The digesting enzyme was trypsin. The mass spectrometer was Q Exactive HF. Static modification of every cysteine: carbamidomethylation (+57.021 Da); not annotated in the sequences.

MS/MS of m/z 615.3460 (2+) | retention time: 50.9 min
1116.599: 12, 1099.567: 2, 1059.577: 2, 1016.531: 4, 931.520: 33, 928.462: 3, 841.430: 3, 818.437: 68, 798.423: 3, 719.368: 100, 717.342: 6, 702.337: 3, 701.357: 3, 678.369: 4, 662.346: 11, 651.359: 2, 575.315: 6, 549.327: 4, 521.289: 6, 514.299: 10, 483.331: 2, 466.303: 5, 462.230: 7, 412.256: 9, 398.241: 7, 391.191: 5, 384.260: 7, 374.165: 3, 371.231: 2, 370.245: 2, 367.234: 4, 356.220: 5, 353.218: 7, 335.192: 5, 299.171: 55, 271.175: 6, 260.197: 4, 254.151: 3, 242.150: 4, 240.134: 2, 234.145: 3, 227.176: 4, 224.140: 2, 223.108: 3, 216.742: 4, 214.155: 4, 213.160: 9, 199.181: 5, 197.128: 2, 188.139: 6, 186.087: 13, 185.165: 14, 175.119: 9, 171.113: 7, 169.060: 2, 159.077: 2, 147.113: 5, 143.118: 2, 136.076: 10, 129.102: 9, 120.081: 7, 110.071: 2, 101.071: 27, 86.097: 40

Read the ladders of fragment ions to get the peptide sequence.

The precursor at m/z 615.3460 with charge 2+ has a neutral mass of 1228.677 Da.

y ladder, starting at 19.018 for water plus a proton, read from the C-terminus:
y1 175.119: +156.101 = R
y3 391.191: +216.072 = possibly D + T, or E + S
y4 462.230: +71.039 = A
y5 575.315: +113.085 = L/I
y6 662.346: +87.031 = S
y7 719.368: +57.022 = G
y8 818.437: +99.069 = V
y9 931.520: +113.083 = L/I
y10 1059.577: +128.057 = Q
y11 1116.599: +57.022 = G
Difference between MH+ and the last y ion: 113.09 = L/I

b ions read from the N-terminal end; the starting point is a proton (1.007):
b2 171.113: +170.106 = possibly A + V, or G + L/I
b3 299.171: +128.058 = Q
b4 412.256: +113.085 = L/I

Partial sequence: LGQLVGSLA[216.072]R. Read L as L or I.

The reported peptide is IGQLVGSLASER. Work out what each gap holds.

SE accounts for the 216.072 gap (calc. 216.075).
Its calculated mass is 1228.678 Da, and the precursor gives 1228.677.

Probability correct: 0.99
Ions assigned: y1 at 175.119, y3 at 391.191, y4 at 462.230, y5 at 575.315, y6 at 662.346, y7 at 719.368, y8 at 818.437, y9 at 931.520, y10 at 1059.577, y11 at 1116.599, b2 at 171.113, b3 at 299.171, b4 at 412.256, y3-NH3 at 374.165, y7-H2O at 701.357, y7-NH3 at 702.337, y10-H2O²⁺ at 521.289, y11-NH3 at 1099.567, a2 at 143.118, a3 at 271.175, a4 at 384.260, int(AS) at 159.077, int(LV-CO) at 185.165, int(GQ) at 186.087, int(LV) at 213.160, int(QL-CO) at 214.155, int(QL) at 242.150, int(GQLV) at 398.241, imm L/I at 86.097, imm Q at 101.071